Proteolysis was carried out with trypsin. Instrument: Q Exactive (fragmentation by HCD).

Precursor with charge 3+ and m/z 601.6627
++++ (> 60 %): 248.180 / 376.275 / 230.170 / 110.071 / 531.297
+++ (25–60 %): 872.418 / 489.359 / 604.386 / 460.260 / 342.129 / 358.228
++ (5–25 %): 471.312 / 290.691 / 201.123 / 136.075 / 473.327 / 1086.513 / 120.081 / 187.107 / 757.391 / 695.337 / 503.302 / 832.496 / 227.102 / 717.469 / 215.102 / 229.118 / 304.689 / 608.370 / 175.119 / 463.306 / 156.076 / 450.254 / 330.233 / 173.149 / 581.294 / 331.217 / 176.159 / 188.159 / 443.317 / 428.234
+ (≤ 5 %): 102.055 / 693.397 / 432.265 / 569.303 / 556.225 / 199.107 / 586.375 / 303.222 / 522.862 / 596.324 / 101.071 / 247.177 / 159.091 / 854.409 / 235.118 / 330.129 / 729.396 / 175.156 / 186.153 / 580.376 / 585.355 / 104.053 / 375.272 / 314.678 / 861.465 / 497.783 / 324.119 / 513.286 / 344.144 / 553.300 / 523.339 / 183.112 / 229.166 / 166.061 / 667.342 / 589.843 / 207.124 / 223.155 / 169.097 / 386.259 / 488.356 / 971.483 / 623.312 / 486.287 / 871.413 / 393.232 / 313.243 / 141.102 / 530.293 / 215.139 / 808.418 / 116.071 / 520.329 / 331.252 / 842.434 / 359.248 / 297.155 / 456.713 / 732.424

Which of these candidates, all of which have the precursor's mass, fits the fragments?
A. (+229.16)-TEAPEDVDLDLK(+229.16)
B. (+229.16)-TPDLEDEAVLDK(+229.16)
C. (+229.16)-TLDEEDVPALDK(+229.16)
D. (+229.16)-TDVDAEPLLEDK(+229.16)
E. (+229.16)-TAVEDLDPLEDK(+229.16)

(+229.16)-TEAPEDVDLDLK(+229.16), candidate A. Matching the b and y ions to the spectrum gives 12 for A, 3 for B, 3 for C, 2 for D and 2 for E.

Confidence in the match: almost certain
Assignments:
- y1, 376.28
- y2, 489.36
- y3, 604.39
- y4, 717.47
- y5, 832.50
- b1, 331.22
- b2, 460.26
- b3, 531.30
- b5, 757.39
- b6, 872.42
- b7, 971.48
- b8, 1086.51
- y1-NH3, 359.25
- y3-H2O, 586.38
- b3-H2O, 513.29
- b6-H2O, 854.41
- a1, 303.22
- a2, 432.27
- a3, 503.30
- a5, 729.40
- internal-PED-H2O, 324.12
- internal-DVD, 330.13
- internal-PED, 342.13
- internal-EDV, 344.14
- internal-PEDVD, 556.23
- imm E, 102.06
- whole tag, 230.17